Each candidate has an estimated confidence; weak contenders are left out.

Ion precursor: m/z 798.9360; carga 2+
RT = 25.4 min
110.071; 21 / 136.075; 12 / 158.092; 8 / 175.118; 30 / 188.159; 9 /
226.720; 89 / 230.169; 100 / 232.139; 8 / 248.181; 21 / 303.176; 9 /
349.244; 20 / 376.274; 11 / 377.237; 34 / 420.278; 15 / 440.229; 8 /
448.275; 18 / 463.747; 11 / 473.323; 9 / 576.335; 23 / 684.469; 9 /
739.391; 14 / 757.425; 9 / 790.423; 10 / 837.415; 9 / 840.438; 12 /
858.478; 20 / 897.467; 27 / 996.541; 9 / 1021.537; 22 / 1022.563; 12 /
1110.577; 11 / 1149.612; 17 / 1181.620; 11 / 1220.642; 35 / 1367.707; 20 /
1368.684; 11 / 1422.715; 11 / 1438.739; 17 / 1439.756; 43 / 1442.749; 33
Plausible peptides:
#1 [+229.1629]-FAQYTGVNAIAGR (confidence 0.99)
Modifications: a TMT 6/10/11-plex tag on the N-terminus
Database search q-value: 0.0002
Observed mass: 1595.857 Da
Order not shown by the fragments: none
Fragment ions: 175.12 is y1+; 232.14 is y2+; 303.18 is y3+; 757.43 is y8+; 858.48 is y9+; 1021.54 is y10+; 1149.61 is y11+; 1220.64 is y12+; 377.24 is b1+; 448.28 is b2+; 576.34 is b3+; 739.39 is b4+; 840.44 is b5+; 897.47 is b6+; 996.54 is b7+; 1110.58 is b8+; 1181.62 is b9+; 158.09 is y1-NH3+; 349.24 is a1+; 420.28 is a2+; 790.42 is prec-NH3++; 136.08 is imm. Y; 230.17 is whole tag

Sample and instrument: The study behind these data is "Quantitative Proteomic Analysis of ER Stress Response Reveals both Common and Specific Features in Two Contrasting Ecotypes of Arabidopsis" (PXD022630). Sampled organism(s): Arabidopsis thaliana. Conditions of this sample: material: whole seedlings. Proteolytic enzyme: trypsin. These are HCD spectra acquired on Q Exactive.